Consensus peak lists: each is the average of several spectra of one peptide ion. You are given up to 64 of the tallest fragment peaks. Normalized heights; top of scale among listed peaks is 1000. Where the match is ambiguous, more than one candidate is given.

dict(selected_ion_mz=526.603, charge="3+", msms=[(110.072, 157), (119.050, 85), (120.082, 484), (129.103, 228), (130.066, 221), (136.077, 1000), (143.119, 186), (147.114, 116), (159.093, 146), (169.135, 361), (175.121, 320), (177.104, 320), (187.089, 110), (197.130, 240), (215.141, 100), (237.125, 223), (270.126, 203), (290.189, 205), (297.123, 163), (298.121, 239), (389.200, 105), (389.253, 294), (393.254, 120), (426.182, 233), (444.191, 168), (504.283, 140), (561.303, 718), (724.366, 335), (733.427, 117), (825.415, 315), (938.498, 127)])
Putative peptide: EWQPVLTYGDLTR
Probability correct: 0.99
Chemical formula: C72H108N18O22
Monoisotopic mass: 1576.7886 Da
Bonds covered: 8 of 12
From protein: UDP-N-acetylenolpyruvoylglucosamine reductase (murB, P08373)
Protein positions: 183-195
Order not fixed by the main ion series: E1-Q3, P4-V5, L11-T12
Fragment annotation:
immonium Y 136.077
immonium W 159.093
PV-CO internal 169.135
y1 175.121
PV internal 197.130
LT internal 215.141
b2-H2O 298.121
y3 389.253
b3-H2O 426.182
b3 444.191
y4 504.283
y5 561.303
y6 724.366
y7 825.415
y8 938.498

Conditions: Sample source (organism): Escherichia coli. How were the ions fragmented? By HCD.